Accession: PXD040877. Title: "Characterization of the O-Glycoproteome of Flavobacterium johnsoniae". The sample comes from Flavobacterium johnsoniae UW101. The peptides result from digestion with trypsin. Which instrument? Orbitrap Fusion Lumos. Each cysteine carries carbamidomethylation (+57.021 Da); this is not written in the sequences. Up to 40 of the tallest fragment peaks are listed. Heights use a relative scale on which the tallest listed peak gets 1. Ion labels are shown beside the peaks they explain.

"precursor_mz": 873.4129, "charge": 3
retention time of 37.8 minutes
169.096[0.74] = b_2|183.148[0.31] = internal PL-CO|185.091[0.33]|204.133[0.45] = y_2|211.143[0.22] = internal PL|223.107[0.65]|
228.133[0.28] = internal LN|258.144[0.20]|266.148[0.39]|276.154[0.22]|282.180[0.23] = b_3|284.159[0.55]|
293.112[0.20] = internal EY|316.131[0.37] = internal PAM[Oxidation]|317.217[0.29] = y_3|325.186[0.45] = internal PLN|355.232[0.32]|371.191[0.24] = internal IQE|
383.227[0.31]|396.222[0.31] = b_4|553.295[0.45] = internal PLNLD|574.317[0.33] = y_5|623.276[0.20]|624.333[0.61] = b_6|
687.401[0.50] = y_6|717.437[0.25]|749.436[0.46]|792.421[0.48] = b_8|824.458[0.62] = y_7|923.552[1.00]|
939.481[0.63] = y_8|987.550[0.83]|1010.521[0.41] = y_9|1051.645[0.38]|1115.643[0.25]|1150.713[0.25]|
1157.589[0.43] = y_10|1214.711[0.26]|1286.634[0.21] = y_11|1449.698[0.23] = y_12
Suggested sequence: APLNLDPAM[Oxidation]TEYEFAN[Deamidated]HIQELGK
Match confidence: firm, 98%
Modifications: oxidation on M9 and deamidation on N16
Backbone bonds with an ion: 15 of 22
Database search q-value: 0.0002
From protein: Glycine dehydrogenase (decarboxylating) (gcvP, A5FMT0)
Position in protein: 46-68
Protein's organism: Flavobacterium johnsoniae
Measured neutral mass: 2617.217 Da
Order not fixed by the main ion series: A1-P2, L5-D6, P7-A8, M9-E11, Q19-E20, G22-K23